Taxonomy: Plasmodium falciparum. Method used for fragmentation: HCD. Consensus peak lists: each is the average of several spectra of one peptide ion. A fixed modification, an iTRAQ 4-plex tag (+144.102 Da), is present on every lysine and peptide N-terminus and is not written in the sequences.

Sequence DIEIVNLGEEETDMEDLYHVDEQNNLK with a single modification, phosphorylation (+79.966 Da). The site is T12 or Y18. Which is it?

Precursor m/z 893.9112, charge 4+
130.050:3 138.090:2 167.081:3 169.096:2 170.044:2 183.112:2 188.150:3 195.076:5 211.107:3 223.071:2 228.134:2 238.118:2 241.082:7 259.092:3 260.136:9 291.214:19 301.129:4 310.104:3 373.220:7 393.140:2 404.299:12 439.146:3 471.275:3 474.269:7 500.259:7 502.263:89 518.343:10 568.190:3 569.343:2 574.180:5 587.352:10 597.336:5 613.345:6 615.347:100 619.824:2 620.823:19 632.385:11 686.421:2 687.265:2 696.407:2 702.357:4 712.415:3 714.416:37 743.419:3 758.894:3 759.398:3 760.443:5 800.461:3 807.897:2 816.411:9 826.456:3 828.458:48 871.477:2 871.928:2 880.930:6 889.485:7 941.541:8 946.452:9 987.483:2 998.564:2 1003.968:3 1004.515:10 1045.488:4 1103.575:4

The site is T12, and the peptide is written DIEIVNLGEEET[Phospho]DMEDLYHVDEQNNLK. On the basis of y12^2+ at 816.411, y13^2+ at 880.930 and y14^2+ at 946.452, the site that fits is T12, not Y18.

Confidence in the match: 99%
Annotation:
m/z 615.347: b4
m/z 502.263: b3
m/z 828.458: b6
m/z 714.416: b5
m/z 620.823: y9^2+
m/z 291.214: y1
m/z 404.299: y2
m/z 632.385: y4
m/z 518.343: y3
m/z 1004.515: y7
m/z 587.352: a4
m/z 260.136: b1
m/z 946.452: y14^2+
m/z 816.411: y12^2+
m/z 941.541: b7
m/z 474.269: a3
m/z 373.220: b2
m/z 241.082: EE-18 internal
m/z 889.485: y6
m/z 880.930: y13^2+
m/z 597.336: b4-18
m/z 760.443: y5
m/z 702.357: y10^2+
m/z 1103.575: y8
m/z 301.129: YH internal
m/z 1045.488: y16-98^2+
m/z 1003.968: y15^2+
m/z 759.398: y11^2+ isotope
m/z 800.461: a6
m/z 259.092: EE internal
m/z 758.894: y11^2+
m/z 743.419: y5-17
m/z 871.928: y13-18^2+
m/z 998.564: b8
m/z 686.421: a5
m/z 696.407: b5-18
m/z 807.897: y12-17^2+
m/z 228.134: NL internal
m/z 871.477: y6-18
m/z 987.483: y7-17